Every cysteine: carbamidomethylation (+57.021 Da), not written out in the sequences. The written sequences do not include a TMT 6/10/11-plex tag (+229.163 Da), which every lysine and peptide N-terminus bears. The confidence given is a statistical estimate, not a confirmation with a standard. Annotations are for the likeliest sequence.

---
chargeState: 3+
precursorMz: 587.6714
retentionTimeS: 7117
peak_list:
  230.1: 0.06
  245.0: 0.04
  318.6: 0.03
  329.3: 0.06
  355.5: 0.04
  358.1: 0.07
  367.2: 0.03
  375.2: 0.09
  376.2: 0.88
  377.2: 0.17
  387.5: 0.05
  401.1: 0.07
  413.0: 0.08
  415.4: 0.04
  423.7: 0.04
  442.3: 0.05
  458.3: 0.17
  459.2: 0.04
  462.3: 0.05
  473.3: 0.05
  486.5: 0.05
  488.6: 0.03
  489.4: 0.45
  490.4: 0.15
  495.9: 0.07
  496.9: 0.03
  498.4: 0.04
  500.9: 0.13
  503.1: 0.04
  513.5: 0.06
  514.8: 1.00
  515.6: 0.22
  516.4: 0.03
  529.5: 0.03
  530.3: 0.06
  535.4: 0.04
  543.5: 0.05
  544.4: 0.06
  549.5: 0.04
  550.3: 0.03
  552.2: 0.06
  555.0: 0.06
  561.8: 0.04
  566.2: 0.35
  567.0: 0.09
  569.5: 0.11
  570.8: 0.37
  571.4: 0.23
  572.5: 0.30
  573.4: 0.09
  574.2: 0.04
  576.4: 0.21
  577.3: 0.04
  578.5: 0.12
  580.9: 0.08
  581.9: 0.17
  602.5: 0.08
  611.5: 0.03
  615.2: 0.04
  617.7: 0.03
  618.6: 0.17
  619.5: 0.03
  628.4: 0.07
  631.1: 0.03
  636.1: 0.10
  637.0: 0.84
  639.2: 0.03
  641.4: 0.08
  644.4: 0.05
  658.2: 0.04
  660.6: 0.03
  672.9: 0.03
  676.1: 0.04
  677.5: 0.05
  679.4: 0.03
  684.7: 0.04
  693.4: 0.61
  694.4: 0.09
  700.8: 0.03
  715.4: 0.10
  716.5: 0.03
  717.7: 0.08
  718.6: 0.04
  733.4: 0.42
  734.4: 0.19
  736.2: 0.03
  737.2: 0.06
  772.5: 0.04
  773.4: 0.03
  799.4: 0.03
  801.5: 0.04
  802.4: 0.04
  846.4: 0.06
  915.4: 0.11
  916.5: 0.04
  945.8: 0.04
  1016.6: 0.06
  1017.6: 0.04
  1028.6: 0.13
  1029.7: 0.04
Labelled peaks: b1+ at 329.3, y1+ at 376.2, y1+ isotope at 377.2, y5++ at 423.7, b2+ at 442.3, b6++ at 458.3, y2+ at 489.4, y2+ isotope at 490.4, b7++ at 514.8, b8++ at 572.5, precursor-H2O+++ at 581.9, b9++ at 637.0, b4+ at 641.4, b10++ at 693.4, y4-H2O+ at 715.4, y4+ at 733.4, y4+ isotope at 734.4, b5+ at 801.5, y5+ at 846.4, b6+ at 915.4, b6+ isotope at 916.5, b7+ at 1028.6, b7+ isotope at 1029.7
Likeliest peptide: VLAQCNIDELK
Probability: 99%
Mods: only the fixed ones; Molecular formula: C71[13C]8H135N17[15N]2O23S; Monoisotopic mass: 1759.9908 Da; Cleavages seen: 9 of 10; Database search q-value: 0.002; Protein match: Kinase D-interacting substrate of 220 kDa (KIDINS220, Q9ULH0); Precursor neutral mass: 1759.992 Da

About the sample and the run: The biological source of the sample is Homo sapiens. Enzyme used for proteolysis: trypsin. How were the spectra acquired? On Orbitrap Fusion, using CID. Fragments were measured at unit resolution, so match them within 0.5 m/z.